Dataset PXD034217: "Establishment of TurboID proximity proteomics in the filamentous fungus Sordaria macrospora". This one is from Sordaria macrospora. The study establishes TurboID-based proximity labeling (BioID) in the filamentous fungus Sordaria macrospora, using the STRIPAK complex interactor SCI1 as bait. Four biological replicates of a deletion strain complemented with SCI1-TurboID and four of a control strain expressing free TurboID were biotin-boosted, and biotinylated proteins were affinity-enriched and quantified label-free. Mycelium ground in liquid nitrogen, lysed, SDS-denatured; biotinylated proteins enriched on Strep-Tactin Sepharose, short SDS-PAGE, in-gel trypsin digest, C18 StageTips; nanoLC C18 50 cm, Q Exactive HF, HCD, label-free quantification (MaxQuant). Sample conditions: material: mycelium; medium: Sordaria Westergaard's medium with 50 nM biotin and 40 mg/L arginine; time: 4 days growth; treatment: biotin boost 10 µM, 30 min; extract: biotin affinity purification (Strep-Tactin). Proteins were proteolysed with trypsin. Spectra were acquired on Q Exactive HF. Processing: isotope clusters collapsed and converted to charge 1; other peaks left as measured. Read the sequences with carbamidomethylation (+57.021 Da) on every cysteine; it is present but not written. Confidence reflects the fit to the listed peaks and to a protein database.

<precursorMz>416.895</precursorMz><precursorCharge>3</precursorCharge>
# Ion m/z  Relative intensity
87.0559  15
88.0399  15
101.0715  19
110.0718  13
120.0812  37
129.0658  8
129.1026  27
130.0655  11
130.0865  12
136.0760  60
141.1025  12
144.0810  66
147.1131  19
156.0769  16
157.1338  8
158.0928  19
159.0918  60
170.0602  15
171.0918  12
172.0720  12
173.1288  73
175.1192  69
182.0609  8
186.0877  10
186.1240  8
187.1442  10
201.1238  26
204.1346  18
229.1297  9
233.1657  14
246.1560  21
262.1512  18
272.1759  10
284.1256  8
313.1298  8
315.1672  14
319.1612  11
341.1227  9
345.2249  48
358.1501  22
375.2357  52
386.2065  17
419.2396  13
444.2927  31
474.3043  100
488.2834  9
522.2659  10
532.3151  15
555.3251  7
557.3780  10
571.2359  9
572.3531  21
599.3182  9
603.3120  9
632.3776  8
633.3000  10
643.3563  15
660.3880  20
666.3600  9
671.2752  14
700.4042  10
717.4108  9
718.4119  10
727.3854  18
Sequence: SLNAYQQVVAR, probability 0.99
Elemental formula: C54H89N17O17; Calculated mass: 1247.6622 Da; Share of listed intensity explained: 35%; Backbone bonds with an ion: 9 of 10; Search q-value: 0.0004; Organism: Sordaria macrospora; Precursor neutral mass: 1247.663 Da
Annotated peaks: y1 +R 175.1192, y2 +A 246.1560, y3 +V 345.2249, y4 +V 444.2927, y5 +Q 572.3531, y6 +Q 700.4042, b2 +SL 201.1238, b3 +N 315.1672, b4 +A 386.2065, y1-NH3 158.0928, y2-NH3 229.1297, y5-NH3 555.3251, a2 173.1288, imm. N 87.0559, imm. Q 101.0715, imm. Y 136.0760